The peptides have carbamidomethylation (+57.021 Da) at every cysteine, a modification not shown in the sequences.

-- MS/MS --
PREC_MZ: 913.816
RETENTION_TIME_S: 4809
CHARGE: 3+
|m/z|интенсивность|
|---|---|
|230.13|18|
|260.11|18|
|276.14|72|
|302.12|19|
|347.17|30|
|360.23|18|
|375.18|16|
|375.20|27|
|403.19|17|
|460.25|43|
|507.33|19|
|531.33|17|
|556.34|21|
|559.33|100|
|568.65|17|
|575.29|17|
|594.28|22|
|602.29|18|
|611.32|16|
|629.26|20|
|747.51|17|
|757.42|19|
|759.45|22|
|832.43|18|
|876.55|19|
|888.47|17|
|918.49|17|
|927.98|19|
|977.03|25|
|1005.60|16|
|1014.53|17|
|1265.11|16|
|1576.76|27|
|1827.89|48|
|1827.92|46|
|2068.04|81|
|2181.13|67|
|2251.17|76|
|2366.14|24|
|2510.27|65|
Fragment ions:
| m/z | ion |
|---|---|
| 747.51 | y6 |
| 876.55 | y7 |
| 1005.60 | y8 |
| 977.03 | y17 2+ |
| 2068.04 | y18 |
| 2181.13 | y19 |
| 360.23 | b3 |
| 918.49 | y16-H2O 2+ |
| 2510.27 | y22-NH3 |
First choice: LVFKALDVDASGFIEEEELKFVLK
Match confidence: 0.90
Other contenders: none
Intensity explained: 27% | Backbone bonds with an ion: 7 of 23 | Order not fixed by the main ion series: L1-F3, K4-A5, V8-E16, L19-K24

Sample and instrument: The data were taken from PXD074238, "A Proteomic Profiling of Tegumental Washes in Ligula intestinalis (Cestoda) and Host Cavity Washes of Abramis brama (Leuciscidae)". Sample conditions: extract: PBS wash with protease inhibitors. Proteins were subjected to digestion with trypsin. These spectra were measured on timsTOF Pro.